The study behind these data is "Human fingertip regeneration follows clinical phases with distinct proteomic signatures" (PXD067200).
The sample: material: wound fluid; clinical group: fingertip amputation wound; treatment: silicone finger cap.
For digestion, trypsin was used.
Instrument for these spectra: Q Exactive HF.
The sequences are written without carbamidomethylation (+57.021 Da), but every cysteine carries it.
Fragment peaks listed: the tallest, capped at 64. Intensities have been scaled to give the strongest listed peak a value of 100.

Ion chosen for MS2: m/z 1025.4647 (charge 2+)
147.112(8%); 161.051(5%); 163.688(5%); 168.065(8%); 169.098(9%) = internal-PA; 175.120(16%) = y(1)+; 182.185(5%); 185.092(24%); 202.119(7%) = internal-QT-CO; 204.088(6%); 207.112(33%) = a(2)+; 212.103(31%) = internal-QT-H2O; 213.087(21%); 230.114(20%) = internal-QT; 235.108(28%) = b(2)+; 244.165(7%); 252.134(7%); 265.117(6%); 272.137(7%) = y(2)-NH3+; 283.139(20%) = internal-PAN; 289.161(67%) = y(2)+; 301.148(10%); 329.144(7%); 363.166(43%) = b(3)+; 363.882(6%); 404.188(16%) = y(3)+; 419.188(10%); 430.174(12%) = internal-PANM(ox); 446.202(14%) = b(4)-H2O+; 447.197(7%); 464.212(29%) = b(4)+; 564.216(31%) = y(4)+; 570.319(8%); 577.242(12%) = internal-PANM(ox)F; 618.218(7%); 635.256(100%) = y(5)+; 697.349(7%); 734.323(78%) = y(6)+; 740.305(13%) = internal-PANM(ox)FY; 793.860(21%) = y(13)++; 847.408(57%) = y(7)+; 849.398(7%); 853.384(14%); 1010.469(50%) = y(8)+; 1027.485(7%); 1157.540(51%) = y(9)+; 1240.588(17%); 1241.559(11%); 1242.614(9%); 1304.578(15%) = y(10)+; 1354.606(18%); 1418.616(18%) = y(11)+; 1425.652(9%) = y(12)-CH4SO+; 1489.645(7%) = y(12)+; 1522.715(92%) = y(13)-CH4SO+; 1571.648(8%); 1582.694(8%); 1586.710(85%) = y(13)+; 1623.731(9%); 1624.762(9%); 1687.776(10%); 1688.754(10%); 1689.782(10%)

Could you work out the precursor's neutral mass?
2048.915 Da, obtained as 2 × (m/z − 1.00728).

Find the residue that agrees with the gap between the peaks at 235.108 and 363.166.
The match is glutamine (Q): gap 128.058, residue mass 128.059.

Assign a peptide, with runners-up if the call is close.
1. YAQTPANM(ox)FYIVACDNR	99%

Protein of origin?
Non-secretory ribonuclease (RNASE2, P10153), residues 125 to 141.

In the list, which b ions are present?
b2, b3 and b4.